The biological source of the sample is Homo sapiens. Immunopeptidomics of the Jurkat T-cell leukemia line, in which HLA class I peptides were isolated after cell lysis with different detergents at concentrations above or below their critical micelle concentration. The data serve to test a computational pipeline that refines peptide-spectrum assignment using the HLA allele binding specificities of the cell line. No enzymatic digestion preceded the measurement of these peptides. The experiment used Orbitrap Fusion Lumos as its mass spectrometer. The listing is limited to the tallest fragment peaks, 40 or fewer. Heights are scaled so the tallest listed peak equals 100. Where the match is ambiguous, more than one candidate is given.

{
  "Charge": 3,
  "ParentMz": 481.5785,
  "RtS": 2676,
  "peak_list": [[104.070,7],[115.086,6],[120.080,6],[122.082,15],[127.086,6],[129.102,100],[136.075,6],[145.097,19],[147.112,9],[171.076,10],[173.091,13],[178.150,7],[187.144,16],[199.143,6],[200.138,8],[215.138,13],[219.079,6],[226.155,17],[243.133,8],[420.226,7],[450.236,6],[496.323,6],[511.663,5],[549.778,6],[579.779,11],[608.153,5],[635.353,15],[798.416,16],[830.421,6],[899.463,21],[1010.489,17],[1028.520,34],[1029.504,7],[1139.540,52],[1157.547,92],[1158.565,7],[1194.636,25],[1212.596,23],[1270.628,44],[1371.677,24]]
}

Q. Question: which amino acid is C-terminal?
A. Lysine, K.

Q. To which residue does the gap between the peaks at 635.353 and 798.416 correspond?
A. The step is 163.063; tyrosine (Y) has residue mass 163.063 and matches it.

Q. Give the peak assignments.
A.
147.11,y1
420.23,y4
635.35,y6
798.42,y7
899.46,y8
450.24,y8^2+
1157.55,y10
1270.63,y11
1371.68,y12
173.09,b2
129.10,y1-H2O
200.14,y2-H2O
1010.49,y9-H2O
1139.54,y10-H2O
145.10,a2
187.14,TI-CO internal
215.14,TI internal
243.13,IE internal
136.08,Imm-Y

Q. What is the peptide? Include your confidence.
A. {"ATIEETYSKAMAK": "almost certain, 99%"}

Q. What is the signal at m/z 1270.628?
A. m/z 1270.628 is y11: the last 11 residues (IEETYSKAMAK), charge 1+.

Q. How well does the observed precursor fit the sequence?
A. Calculated m/z: 481.5780; error: +1.0 ppm.